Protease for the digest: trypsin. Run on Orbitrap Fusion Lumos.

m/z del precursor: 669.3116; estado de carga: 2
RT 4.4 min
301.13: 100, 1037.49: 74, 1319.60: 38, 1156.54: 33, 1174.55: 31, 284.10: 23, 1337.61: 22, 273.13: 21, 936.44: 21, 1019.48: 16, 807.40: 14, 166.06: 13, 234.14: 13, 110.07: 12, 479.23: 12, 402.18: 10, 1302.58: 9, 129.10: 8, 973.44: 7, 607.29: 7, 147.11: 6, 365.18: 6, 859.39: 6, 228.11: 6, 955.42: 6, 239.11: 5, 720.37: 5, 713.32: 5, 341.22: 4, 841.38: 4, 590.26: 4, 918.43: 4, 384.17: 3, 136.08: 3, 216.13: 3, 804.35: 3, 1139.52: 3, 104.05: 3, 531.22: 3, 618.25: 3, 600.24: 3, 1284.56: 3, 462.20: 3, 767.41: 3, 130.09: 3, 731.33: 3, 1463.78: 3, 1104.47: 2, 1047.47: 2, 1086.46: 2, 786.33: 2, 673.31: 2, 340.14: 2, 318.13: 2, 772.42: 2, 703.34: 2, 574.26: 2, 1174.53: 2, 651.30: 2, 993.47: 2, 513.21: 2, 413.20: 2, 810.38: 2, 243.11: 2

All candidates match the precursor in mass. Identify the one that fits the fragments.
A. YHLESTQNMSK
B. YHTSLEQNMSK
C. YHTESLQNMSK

C.

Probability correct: 0.99
Assignments: b2 301.13 | y9 1037.49 | y10-H2O 1156.54 | y10 1174.55 | precursor 1337.61 | a2 273.13 | y8 936.44 | y9-H2O 1019.48 | y7 807.40 | y2 234.14 | imm(H) 110.07 | y4 479.23 | b3 402.18 | y1-H2O 129.10 | b8 973.44 | y5 607.29 | y1 147.11 | y3 365.18 | b7 859.39 | b8-H2O 955.42 | int. HT 239.11 | y6 720.37 | b6-H2O 713.32 | b7-H2O 841.38 | y5-NH3 590.26 | y8-H2O 918.43 | b3-H2O 384.17 | imm(Y) 136.08 | y2-H2O 216.13 | imm(M) 104.05 | b4 531.22 | b5 618.25 | b5-H2O 600.24 | y4-NH3 462.20 | y1-NH3 130.09 | b6 731.33 | b9 1104.47 | b9-H2O 1086.46 | int. TES 318.13 | y6-NH3 703.34 | b4-H2O 513.21 | int. QN 243.11